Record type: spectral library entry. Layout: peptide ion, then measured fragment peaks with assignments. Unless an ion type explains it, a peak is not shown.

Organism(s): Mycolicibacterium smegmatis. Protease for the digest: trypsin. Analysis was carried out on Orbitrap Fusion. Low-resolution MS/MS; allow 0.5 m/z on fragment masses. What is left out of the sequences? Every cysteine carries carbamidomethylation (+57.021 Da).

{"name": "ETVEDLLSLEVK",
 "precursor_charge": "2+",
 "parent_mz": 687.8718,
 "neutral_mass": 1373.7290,
 "mz_array": [129.14,147.10,203.10,213.15,231.08,246.26,312.24,330.17,401.30,441.23,470.25,556.32,575.33,801.49,916.56,917.52,1045.61,1046.67,1144.65],
 "intensity_array": [37,33,38,100,57,54,66,37,22,23,22,38,99,39,95,24,98,21,32],
 "label": ["y1-H2O","y1","a2","b2-H2O","b2","y2","b3-H2O","b3","y7++","b4-H2O","y4-H2O","b5-H2O","y5","y7","y8","y8 iso1","y9","y9 iso1","y10"]}
Probability correct: 99%

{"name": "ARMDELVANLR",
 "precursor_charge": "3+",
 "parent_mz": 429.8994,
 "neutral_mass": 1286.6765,
 "mz_array": [157.17,175.05,200.13,211.11,228.24,271.16,288.30,359.12,402.19,473.33,557.31,572.38,603.28,604.26,716.38,717.32],
 "intensity_array": [15,92,14,15,16,20,10,15,50,100,99,46,93,24,37,10],
 "label": ["y1-H2O","y1","a2","b2-NH3","b2","y2-NH3","y2","b3 or b6++","y3","y4","b10++","y5","b5","b5 iso1","b6","b6 iso1"]}
Probability correct: 99%

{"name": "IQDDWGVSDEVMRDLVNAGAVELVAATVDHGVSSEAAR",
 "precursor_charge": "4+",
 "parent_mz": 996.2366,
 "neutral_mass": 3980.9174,
 "mz_array": [159.11,175.18,225.20,242.17,317.19,357.11,457.37,472.22,514.89,614.96,620.37,630.33,650.54,658.30,735.62,776.40,791.93,913.53,914.51,989.55,1028.50,1029.58,1057.31,1062.75,1090.27,1109.36,1127.62,1128.57,1171.34,1209.60,1228.60,1229.60,1248.00,1299.71,1300.68,1370.69,1371.65],
 "intensity_array": [27,17,27,64,17,29,26,27,16,25,20,18,22,14,22,40,19,44,24,16,51,19,95,34,30,100,25,16,32,21,31,22,79,27,22,35,25],
 "label": ["Imm-W","y1","b2-NH3","b2","y3","b3","y9++","b4","y10++","y12++","y6","a5","y13++","b5","y15++","y8","y16++","y9","y9 iso1","y29+++","y10","y10 iso1","y31+++","y22++","y32+++","y33+++","y11","y11 iso1","y34+++","y35+++","y12","y12 iso1","y36+++ or b23-H2O++","y13","y13 iso1","y14","y14 iso1"]}
Probability correct: 99%

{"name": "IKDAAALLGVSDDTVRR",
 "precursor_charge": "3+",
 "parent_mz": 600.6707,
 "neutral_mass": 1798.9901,
 "mz_array": [175.16,214.10,242.09,323.75,474.36,559.45,563.23,683.56,687.07,722.71,761.46,780.19,844.28],
 "intensity_array": [36,16,8,10,13,11,15,10,33,36,9,100,14],
 "label": ["y1","a2","b2","y5++","y8++","y10++","y16+++","b7","y13++","y14++","y6","y15++","y16++"]}
Probability correct: 99%